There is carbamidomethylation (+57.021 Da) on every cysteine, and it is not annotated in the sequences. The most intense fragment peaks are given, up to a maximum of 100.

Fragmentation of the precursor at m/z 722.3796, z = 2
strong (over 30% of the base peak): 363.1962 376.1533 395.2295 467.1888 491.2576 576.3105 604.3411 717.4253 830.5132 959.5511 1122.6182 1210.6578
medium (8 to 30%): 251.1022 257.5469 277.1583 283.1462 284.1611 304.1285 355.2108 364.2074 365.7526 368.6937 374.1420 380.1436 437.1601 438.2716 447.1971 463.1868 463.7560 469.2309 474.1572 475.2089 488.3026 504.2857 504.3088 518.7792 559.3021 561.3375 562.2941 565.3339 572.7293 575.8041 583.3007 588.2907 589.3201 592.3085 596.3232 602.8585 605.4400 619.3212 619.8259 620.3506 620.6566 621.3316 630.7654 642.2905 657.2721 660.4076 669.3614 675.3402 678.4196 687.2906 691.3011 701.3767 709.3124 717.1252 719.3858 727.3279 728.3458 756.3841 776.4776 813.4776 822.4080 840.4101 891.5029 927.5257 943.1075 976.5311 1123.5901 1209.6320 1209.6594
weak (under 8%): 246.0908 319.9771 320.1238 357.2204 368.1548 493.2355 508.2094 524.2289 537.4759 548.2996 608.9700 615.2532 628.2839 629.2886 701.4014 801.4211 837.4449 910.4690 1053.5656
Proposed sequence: SFSYELILQSTR (prob. 99%)
PTMs: none; Monoisotopic mass: 1442.7405 Da; Error: +2.8 ppm; Backbone bonds with an ion: 8 of 11; Species: Homo sapiens; Cleavage: one end was not made by the enzyme
Fragment assignments: 304.1285 (b3-H2O) | 363.1962 (y3) | 380.1436 (internal-SYE) | 467.1888 (b4-H2O) | 491.2576 (y4) | 596.3232 (y10-H2O++) | 604.3411 (y5) | 709.3124 (b6-H2O) | 717.4253 (y6) | 727.3279 (b6) | 813.4776 (y7-NH3) | 822.4080 (b7-H2O) | 830.5132 (y7) | 840.4101 (b7) | 959.5511 (y8) | 1122.6182 (y9) | 1209.6594 (y10)

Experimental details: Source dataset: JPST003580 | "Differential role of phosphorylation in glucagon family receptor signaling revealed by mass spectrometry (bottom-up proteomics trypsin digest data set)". The sample was obtained from Homo sapiens. Cleaved with trypsin.